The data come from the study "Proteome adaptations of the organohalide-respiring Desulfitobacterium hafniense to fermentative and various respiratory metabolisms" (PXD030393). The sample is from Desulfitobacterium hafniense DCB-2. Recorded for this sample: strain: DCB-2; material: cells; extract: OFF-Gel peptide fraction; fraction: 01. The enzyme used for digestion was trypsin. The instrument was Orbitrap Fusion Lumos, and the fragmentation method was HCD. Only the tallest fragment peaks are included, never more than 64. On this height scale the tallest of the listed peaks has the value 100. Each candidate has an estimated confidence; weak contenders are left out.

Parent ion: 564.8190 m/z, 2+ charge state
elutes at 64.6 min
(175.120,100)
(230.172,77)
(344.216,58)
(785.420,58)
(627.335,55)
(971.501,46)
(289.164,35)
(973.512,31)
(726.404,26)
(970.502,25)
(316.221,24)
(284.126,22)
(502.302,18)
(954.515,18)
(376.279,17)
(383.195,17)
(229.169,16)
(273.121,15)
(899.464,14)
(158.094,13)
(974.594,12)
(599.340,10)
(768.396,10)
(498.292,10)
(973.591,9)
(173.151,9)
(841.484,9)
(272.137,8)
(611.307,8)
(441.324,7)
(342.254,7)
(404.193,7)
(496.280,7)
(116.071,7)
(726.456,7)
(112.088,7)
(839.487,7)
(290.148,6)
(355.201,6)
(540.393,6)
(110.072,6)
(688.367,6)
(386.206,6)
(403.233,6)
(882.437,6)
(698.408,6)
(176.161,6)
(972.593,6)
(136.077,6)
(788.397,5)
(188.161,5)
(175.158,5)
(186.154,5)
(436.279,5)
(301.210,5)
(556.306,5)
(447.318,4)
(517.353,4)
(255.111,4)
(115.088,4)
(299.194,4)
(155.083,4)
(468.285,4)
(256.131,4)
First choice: (+229.16)-NPGEVLDR
Confidence: 99%
Modified residues: a TMT 6/10/11-plex tag on the N-terminus
Formula: C45[13C]4H82N13[15N]O16
Backbone bonds with an ion: 7 of 7
From protein: Fimbrial assembly family protein (Dhaf_3548, B8FQA5)
Position in protein: 102-109
Protein's organism: Desulfitobacterium hafniense
Order not shown by the fragments: none
Assigned peaks:
(175.120,100) = y1
(230.172,77) = whole tag
(344.216,58) = b1
(785.420,58) = y7
(627.335,55) = b4
(971.501,46) = n/a
(289.164,35) = n/a
(973.512,31) = n/a
(726.404,26) = b5
(970.502,25) = n/a
(316.221,24) = a1
(284.126,22) = PGE internal
(502.302,18) = y4
(954.515,18) = b7
(376.279,17) = n/a
(383.195,17) = PGEV internal
(229.169,16) = n/a
(273.121,15) = y2-NH3
(899.464,14) = n/a
(158.094,13) = y1-NH3
(974.594,12) = n/a
(599.340,10) = a4
(768.396,10) = y7-NH3
(498.292,10) = b3
(973.591,9) = n/a
(173.151,9) = n/a
(841.484,9) = n/a
(272.137,8) = y2-H2O
(611.307,8) = PGEVLD internal
(441.324,7) = n/a
(342.254,7) = n/a
(404.193,7) = n/a
(496.280,7) = PGEVL internal
(116.071,7) = n/a
(726.456,7) = n/a
(112.088,7) = R-NH3 immonium
(839.487,7) = b6
(290.148,6) = y2
(355.201,6) = n/a
(540.393,6) = n/a
(110.072,6) = n/a
(688.367,6) = y6
(386.206,6) = y3-NH3
(403.233,6) = y3
(882.437,6) = n/a
(698.408,6) = a5
(176.161,6) = n/a
(972.593,6) = n/a
(136.077,6) = n/a
(788.397,5) = n/a
(188.161,5) = n/a
(175.158,5) = n/a
(186.154,5) = n/a
(436.279,5) = n/a
(301.210,5) = n/a
(556.306,5) = parent-NH3²⁺
(447.318,4) = n/a
(517.353,4) = n/a
(255.111,4) = n/a
(115.088,4) = n/a
(299.194,4) = n/a
(155.083,4) = PG internal
(468.285,4) = n/a
(256.131,4) = n/a